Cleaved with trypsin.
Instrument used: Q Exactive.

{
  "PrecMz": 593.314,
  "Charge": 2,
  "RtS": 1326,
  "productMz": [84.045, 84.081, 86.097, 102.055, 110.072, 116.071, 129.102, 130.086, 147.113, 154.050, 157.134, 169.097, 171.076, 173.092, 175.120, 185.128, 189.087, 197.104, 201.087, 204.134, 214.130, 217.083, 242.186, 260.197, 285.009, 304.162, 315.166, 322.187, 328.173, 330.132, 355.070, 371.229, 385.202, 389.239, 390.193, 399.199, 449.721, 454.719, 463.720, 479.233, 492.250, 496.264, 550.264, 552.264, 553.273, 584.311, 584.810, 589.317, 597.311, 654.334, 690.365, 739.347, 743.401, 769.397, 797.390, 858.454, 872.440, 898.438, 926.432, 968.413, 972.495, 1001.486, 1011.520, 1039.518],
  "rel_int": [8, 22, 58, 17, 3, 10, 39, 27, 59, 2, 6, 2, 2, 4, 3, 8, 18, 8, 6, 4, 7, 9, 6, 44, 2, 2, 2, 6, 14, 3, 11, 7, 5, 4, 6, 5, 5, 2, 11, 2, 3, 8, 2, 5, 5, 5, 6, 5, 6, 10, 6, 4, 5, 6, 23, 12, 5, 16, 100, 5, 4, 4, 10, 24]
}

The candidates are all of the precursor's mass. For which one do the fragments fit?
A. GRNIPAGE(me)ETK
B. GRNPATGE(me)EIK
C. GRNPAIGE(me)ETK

Choose B, GRNPATGE(me)EIK. Matches (b and y ions) = 6 for A, 17 for B and 8 for C.

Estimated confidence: 0.90
Peak identities: 147.11 (y1); 260.20 (y2); 389.24 (y3); 589.32 (y5); 690.37 (y6); 858.45 (y8); 972.50 (y9); 214.13 (b2); 328.17 (b3); 496.26 (b5); 597.31 (b6); 654.33 (b7); 797.39 (b8); 399.20 (b8++); 926.43 (b9); 463.72 (b9++); 1039.52 (b10); 129.10 (y1-H2O); 130.09 (y1-NH3); 242.19 (y2-H2O); 371.23 (y3-H2O); 743.40 (y7-H2O); 197.10 (b2-NH3); 479.23 (b5-NH3); 390.19 (b8-H2O++); 454.72 (b9-H2O++); 769.40 (a8); 898.44 (a9); 1011.52 (a10); 584.31 (parent-H2O++); 169.10 (int. PA); 173.09 (int. AT); 201.09 (int. GE(me)); 330.13 (int. GE(me)E); 84.05 (imm E-H2O); 84.08 (imm K-NH3); 86.10 (imm L/I); 102.06 (imm E); 584.81 (parent-H2O++ iso1)